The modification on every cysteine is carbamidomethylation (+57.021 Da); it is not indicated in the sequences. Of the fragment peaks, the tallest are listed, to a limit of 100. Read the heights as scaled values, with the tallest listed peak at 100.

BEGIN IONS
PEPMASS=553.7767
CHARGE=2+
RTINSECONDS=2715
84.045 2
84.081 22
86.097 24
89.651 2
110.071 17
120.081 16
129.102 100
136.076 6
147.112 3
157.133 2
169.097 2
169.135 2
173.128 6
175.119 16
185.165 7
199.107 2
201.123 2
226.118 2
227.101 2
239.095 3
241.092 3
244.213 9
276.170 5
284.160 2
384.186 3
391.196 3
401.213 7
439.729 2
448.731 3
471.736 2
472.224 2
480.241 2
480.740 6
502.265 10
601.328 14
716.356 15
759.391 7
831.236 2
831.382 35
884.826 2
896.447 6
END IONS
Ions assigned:
mz,ion
175.119,y1
401.213,y3
502.265,y4
601.328,y5
716.356,y6
831.382,y7
480.241,y8 2+
276.170,b2
391.196,b3
384.186,y3-NH3
84.045,imm(E-H2O)
84.081,imm(K-NH3)
120.081,imm(F)
Putative peptide: FKDDVTPER (confidence 0.99)
PTMs: none
Chemical formula: C48H75N13O17
Theoretical neutral mass: 1105.5404 Da
Bonds covered: 7 of 8
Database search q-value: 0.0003
Neutral mass: 1105.539 Da
Residues the ladder does not order: P7-E8

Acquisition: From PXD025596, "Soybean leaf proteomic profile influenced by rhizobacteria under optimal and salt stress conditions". organism=Glycine max. The sample: material: leaf; setting: growth chamber, vermiculite; time: 28 days after planting. For digestion, trypsin was used. The mass spectrometer was Q Exactive HF.